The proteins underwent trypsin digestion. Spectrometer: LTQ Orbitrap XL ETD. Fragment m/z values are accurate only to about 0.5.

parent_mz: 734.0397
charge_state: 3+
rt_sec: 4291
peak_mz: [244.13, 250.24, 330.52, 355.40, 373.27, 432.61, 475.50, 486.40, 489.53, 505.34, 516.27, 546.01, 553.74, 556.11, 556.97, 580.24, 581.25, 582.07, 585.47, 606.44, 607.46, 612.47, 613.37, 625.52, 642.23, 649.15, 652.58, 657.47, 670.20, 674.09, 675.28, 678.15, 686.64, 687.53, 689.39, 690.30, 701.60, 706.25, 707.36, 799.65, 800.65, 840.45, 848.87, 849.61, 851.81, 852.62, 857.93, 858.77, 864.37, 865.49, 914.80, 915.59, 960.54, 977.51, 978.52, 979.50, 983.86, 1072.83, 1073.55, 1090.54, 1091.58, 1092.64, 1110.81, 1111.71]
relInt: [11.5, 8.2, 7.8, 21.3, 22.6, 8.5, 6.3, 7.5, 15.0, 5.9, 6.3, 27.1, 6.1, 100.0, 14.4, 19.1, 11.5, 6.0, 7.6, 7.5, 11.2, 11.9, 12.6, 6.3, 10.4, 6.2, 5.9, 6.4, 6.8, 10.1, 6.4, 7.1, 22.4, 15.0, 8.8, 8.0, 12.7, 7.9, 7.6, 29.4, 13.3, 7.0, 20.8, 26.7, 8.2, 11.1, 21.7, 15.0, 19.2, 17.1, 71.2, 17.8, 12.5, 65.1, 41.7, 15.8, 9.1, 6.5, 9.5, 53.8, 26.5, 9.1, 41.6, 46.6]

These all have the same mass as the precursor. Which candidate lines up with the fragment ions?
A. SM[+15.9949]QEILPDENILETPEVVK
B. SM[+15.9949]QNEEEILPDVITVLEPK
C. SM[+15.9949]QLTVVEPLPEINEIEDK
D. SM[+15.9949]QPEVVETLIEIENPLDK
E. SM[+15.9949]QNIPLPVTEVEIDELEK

Option B, SM[+15.9949]QNEEEILPDVITVLEPK.

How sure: 99%
Matched peaks:
373.27: y3
486.40: y4
585.47: y5
686.64: y6
1110.81: y10
556.11: y10++
612.47: y11++
983.86: y17++
606.44: b5
864.37: b7
977.51: b8
1090.54: b9
546.01: b9++
701.60: b12++
857.93: b15++
914.80: b16++
960.54: b8-NH3
244.13: y2 or y4++
799.65: y7 or b14-H2O++
978.52: b8 isotope
1091.58: b9 isotope